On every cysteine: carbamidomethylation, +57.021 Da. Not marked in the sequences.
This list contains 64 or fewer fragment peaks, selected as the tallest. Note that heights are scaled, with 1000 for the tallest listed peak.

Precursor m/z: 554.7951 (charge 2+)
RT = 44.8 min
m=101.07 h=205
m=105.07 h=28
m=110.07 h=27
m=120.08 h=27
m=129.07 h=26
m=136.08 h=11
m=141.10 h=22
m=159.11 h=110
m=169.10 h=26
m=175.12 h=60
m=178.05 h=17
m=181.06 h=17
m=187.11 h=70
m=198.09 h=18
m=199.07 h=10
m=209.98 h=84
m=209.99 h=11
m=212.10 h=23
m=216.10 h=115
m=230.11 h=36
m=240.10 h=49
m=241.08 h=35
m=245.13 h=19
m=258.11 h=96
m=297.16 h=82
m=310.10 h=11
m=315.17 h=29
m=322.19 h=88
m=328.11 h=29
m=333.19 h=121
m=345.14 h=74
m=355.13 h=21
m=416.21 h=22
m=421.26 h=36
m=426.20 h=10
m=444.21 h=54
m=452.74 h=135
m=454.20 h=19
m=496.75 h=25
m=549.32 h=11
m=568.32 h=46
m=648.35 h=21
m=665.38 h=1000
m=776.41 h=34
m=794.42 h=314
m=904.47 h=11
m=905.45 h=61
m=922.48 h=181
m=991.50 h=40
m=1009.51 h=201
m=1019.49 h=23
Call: VSQEPFVFR
How sure: 0.99
Bonds covered: 8 of 8
Observed mass: 1107.576 Da
Peak identities:
101.07,immonium Q
120.08,immonium F
159.11,a2
169.10,b2-H2O
175.12,y1
187.11,b2
198.09,int SQ-H2O
216.10,int SQ
230.11,int QE-CO
240.10,int QE-H2O
245.13,int PF
258.11,int QE
297.16,b3-H2O
315.17,b3
322.19,y2
333.19,y5++
345.14,int SQE
416.21,a4
421.26,y3
426.20,b4-H2O
444.21,b4
452.74,y7-H2O++
496.75,y8-NH3++
568.32,y4
648.35,y5-NH3
665.38,y5
776.41,y6-H2O
794.42,y6
904.47,y7-H2O
905.45,y7-NH3
922.48,y7
991.50,y8-H2O
1009.51,y8

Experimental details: The sample is from Homo sapiens. Enzyme: trypsin. The technique used to fragment the peptides was HCD.